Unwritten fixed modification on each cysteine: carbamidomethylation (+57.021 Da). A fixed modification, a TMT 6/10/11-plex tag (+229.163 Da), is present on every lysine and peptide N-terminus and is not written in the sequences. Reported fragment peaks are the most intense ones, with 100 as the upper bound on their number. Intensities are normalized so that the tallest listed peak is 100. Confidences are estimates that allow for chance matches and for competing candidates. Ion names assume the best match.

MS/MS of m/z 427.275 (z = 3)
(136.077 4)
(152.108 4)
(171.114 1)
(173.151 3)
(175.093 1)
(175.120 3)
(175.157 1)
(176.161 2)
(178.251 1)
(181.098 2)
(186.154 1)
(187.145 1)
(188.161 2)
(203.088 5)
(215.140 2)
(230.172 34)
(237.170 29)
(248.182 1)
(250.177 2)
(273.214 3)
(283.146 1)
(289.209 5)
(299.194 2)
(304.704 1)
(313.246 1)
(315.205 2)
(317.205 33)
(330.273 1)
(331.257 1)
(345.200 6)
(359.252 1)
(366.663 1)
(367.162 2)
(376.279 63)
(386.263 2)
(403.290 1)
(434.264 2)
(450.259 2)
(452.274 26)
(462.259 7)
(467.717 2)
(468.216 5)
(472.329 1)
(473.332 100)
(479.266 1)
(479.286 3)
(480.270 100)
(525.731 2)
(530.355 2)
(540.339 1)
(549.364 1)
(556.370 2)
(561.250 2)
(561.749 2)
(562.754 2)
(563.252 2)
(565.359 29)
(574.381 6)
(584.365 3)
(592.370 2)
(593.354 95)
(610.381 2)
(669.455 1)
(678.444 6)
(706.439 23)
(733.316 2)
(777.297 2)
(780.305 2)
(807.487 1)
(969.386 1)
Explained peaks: 376.279 = y1+ | 473.332 = y2+ | 237.170 = y2++ | 574.381 = y3+ | 317.205 = b1+ | 480.270 = b2+ | 593.354 = b3+ | 706.439 = b4+ | 807.487 = b5+ | 359.252 = y1-NH3+ | 556.370 = y3-H2O+ | 669.455 = y4-H2O+ | 462.259 = b2-H2O+ | 289.209 = a1+ | 452.274 = a2+ | 565.359 = a3+ | 678.444 = a4+ | 187.145 = internal LT-CO | 215.140 = internal LT | 136.077 = imm(Y) | 230.172 = tag ion
Match: SYLLTPK
Assignment confidence: confident, 99%
Modifications: only the fixed ones
Intensity explained: 85%
Cleavages seen: 6 of 6
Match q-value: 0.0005
Protein: Outer membrane efflux protein (Dhaf_4480, B8FWI3)
Organism: Desulfitobacterium hafniense
Precursor neutral mass: 1278.803 Da
Order taken from the database: none

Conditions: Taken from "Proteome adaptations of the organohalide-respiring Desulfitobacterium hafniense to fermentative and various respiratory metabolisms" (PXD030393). Source organism: Desulfitobacterium hafniense DCB-2. Experimental condition: strain: DCB-2; material: cells; extract: OFF-Gel peptide fraction; fraction: 12. Digestion protease: trypsin. The fragmentation method was HCD, and the measurements were made on Orbitrap Fusion Lumos.